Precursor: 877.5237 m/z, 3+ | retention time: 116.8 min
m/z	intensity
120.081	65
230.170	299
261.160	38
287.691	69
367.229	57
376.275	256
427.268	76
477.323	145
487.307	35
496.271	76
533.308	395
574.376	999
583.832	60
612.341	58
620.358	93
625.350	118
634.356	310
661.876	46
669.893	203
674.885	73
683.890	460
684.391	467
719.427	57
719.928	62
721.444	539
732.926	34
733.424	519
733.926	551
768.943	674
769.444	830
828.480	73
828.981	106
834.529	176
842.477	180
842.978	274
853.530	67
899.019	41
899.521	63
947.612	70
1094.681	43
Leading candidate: (tmt)-HEK(tmt)PDTTVVAFLIFPTK(tmt) (confidence 99%)
PTMs: a TMT 6/10/11-plex tag on the N-terminus, a TMT 6/10/11-plex tag on K3 and a TMT 6/10/11-plex tag on K17 | Chemical formula: C116[13C]12H203N24[15N]3O31 | Mass error: +1.5 ppm | Bonds covered: 15 of 16 | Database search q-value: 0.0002 | Neutral mass: 2629.549 Da | Residues the ladder does not order: P4-D5
Assigned peaks: 120.081 [F immonium] | 230.170 [whole tag] | 261.160 [int FL] | 287.691 [y3^2] | 367.229 [b1] | 376.275 [y1] | 427.268 [b3^2] | 477.323 [y2] | 487.307 [int EK(tmt)] | 496.271 [b2] | 533.308 [b5^2] | 574.376 [y3] | 583.832 [b6^2] | 625.350 [b7-H2O^2] | 634.356 [b7^2] | 674.885 [b8-H2O^2] | 683.890 [b8^2] | 684.391 [b8^2 M+1] | 721.444 [y4] | 733.424 [b9^2] | 733.926 [b9^2 M+1] | 768.943 [b10^2] | 769.444 [b10^2 M+1] | 834.529 [y5] | 842.477 [b11^2] | 842.978 [b11^2 M+1] | 853.530 [b3] | 899.019 [b12^2] | 899.521 [b12^2 M+1] | 947.612 [y6] | 1094.681 [y7]

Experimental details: Sample source (organism): Drosophila melanogaster. Recorded for this sample: run type: fraction series; strain: w1118; material: thorax (skeletal muscle), male; mixed conditions: age 1 week and 8 weeks; fraction: 12. Protease used: trypsin. Acquisition details: instrument Orbitrap Fusion, fragmentation HCD.